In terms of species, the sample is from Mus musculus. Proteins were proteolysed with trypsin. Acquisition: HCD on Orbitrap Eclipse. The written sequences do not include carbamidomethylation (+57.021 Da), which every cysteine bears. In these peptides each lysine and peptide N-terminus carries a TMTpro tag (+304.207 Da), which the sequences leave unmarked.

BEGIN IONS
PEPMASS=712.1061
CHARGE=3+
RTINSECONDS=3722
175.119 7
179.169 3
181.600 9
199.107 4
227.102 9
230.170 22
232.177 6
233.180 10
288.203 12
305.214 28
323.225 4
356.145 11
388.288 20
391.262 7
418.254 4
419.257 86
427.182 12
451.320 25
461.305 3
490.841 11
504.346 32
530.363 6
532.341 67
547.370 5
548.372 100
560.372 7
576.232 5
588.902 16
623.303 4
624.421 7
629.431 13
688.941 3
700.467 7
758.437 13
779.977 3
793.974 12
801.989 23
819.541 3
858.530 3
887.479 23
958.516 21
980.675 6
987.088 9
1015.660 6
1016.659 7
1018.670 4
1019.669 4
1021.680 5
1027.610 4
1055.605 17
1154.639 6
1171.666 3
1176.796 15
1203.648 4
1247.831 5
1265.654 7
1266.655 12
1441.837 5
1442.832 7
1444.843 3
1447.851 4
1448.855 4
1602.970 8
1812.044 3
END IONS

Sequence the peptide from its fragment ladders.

The precursor ion (m/z 712.1061, charge 3+) has a neutral mass of 2133.296 Da.

Starting from water plus a proton (19.018), the y series reads from the C-terminus:
y1 451.320: +432.302 = K(+304.21)
y2 548.372: +97.052 = P
y3 980.675: +432.303 = K(+304.21)
y5 1176.796: +196.121 = a gap that may be P + V (this step gives no order)
y6 1247.831: +71.035 = A
y? 1602.970: +355.139 = a gap (residues unknown)
Taking the last y ion from MH+ leaves 531.33 = a gap that may be A + R, or L/I + N, or Q + V, after taking off the terminal +304.21 (this step gives no order)

Take a proton (1.007) as the start and read the b series from the N-terminus:
b1 419.257: +418.250 = N with the terminal +304.21
b2 532.341: +113.084 = L/I
b4 758.437: +226.096 = a gap that may be E + P (this step gives no order)
b5 887.479: +129.042 = E
b6 958.516: +71.037 = A
b8 1154.639: +196.123 = a gap that may be P + V (this step gives no order)
From the last b ion to the whole peptide (MH+, less water): 961.65 = a gap (residues unknown)

So far the sequence reads NL[226.096]EA[196.123]KPK, with masses in place of the unread parts. I and L are not distinguished.

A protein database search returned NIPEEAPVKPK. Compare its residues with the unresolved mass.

226.096: PE, 226.095 by calculation
196.123: PV, 196.121 by calculation
Total: 2133.298 Da calculated, 2133.296 Da from the precursor.

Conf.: 99%
Interpreted peaks: 199.107: int(PE-CO), 227.102: int(PE), 305.214: intact tag, 356.145: int(PEE), 391.262: a1, 419.257: b1, 427.182: int(PEEA), 451.320: y1, 490.841: y3^2+, 504.346: a2, 530.363: y2-H2O, 532.341: b2, 548.372: y2, 588.902: y5^2+, 623.303: int(PEEAPV), 624.421: y6^2+, 629.431: int(PVK), 688.941: y7^2+, 700.467: int(APVK), 758.437: b4, 793.974: b9^2+, 801.989: y9^2+, 858.530: y10^2+, 887.479: b5, 958.516: b6, 980.675: y3, 1154.639: b8, 1176.796: y5, 1247.831: y6, 1602.970: y9